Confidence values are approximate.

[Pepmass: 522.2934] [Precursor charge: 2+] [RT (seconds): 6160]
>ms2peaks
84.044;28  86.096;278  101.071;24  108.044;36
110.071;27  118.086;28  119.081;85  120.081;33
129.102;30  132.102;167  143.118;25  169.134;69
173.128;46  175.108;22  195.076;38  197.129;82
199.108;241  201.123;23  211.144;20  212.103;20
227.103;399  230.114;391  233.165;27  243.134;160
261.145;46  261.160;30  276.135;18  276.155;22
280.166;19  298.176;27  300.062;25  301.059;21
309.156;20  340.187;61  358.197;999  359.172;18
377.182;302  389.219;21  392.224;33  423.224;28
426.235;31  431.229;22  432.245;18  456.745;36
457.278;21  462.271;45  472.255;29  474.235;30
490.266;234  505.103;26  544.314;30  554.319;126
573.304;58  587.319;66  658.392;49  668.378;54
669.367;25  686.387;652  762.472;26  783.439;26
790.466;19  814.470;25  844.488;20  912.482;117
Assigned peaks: 132.10 = y1 +L | 261.15 = y2 +E | 358.20 = y3 +P | 554.32 = y5 +PV | 814.47 = y7 +FL | 230.11 = b2 +TQ | 377.18 = b3 +F | 490.27 = b4 +L | 587.32 = b5 +P | 686.39 = b6 +V | 783.44 = b7 +P | 912.48 = b8 +E | 243.13 = y2-H2O | 340.19 = y3-H2O | 212.10 = b2-H2O | 359.17 = b3-H2O | 472.26 = b4-H2O | 668.38 = b6-H2O | 669.37 = b6-NH3 | 462.27 = a4 | 658.39 = a6 | 169.13 = int. PV-CO | 197.13 = int. PV | 199.11 = int. PE-CO | 211.14 = int. LP | 227.10 = int. PE | 233.17 = int. FL-CO | 261.16 = int. FL | 276.14 = int. QF | 389.22 = int. QFL | 423.22 = int. PVPE | 457.28 = int. FLPV | 84.04 = immonium E-H2O | 86.10 = immonium L/I | 101.07 = immonium Q | 120.08 = immonium F
Ranked matches:
1. TQFLPVPEL (confidence 99%)
Elemental formula: C50H78N10O14 | Theoretical neutral mass: 1042.5699 Da | Mass error: +2.2 ppm | Intensity explained: 85% | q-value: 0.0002 | Source protein: DNA-dependent protein kinase catalytic subunit (PRKDC, P78527) | Position in protein: 3950-3958 | Observed mass: 1042.572 Da

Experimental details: The sample analysed here came from Homo sapiens. Recorded for this sample: run type: fraction series; strain: SK-N-MC expressing HLA-A*02:01; material: cells; health: Ewing sarcoma; treatment: interferon gamma; dose: 100 IU/mL; time: 24 h; extract: HLA class I peptides (bb7.2 immunoprecipitation); fraction: 3. There was no protease digestion in this experiment. For these measurements the instrument was Orbitrap Fusion and fragmentation was done by HCD.